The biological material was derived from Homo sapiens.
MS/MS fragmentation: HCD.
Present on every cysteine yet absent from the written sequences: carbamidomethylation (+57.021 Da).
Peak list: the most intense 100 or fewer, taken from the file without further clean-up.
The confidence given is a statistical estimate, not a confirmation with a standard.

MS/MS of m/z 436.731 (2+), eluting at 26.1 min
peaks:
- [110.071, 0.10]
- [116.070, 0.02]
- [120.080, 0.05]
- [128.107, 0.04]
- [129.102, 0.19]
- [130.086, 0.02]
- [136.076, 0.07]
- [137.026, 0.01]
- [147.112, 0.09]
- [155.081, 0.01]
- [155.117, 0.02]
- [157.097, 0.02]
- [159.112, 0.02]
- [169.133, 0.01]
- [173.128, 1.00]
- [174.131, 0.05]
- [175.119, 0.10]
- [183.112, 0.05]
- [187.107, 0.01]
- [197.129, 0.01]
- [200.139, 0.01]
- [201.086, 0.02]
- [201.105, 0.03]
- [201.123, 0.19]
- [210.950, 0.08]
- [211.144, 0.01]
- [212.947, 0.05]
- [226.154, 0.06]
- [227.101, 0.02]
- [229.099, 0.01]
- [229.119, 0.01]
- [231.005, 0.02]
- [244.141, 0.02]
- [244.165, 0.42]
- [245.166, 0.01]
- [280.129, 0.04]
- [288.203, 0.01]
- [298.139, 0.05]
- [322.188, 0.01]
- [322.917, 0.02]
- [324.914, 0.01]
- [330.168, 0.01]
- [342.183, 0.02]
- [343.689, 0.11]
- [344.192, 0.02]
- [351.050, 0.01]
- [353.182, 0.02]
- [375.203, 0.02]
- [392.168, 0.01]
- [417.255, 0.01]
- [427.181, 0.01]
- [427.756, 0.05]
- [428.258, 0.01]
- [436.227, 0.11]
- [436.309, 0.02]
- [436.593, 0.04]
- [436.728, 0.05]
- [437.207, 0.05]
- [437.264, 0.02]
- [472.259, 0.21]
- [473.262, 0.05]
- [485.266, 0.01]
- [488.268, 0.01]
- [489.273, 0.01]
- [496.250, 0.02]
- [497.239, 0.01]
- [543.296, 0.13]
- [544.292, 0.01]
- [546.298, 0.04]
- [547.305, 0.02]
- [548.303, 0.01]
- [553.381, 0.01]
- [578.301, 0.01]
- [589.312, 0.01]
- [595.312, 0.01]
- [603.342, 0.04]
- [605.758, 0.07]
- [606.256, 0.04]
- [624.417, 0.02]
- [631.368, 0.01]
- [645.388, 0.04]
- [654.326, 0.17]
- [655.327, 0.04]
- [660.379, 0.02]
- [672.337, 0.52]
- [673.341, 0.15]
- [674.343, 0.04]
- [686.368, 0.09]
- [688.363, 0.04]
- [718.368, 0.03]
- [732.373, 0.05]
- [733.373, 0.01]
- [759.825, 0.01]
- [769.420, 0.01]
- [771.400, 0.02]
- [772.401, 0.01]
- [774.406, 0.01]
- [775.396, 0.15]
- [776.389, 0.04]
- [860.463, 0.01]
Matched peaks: 147.112 = y1 +K | 244.165 = y2 +P | 375.203 = y3 +M | 472.259 = y4 +P | 543.296 = y5 +A | 672.337 = y6 +E | 771.400 = y7 +V | 201.123 = b2 +TV | 330.168 = b3 +E | 129.102 = y1-H2O | 130.086 = y1-NH3 | 226.154 = y2-H2O | 654.326 = y6-H2O | 183.112 = b2-H2O | 173.128 = a2 | 436.728 = p²⁺ | 201.086 = int(EA) | 201.105 = int(PM-CO) | 229.099 = int(PM) | 229.119 = int(VE) | 280.129 = int(EAP-H2O) | 298.139 = int(EAP) | 174.131 = a2+i | 245.166 = y2+i | 473.262 = y4+i | 655.327 = y6-H2O+i | 673.341 = y6+i | 674.343 = y6+2i | 772.401 = y7+i
First choice: TVEAPMPK (confident)
Modifications: none
Monoisotopic mass: 871.4473 Da
Backbone bonds with an ion: 7 of 7
Observed mass: 871.447 Da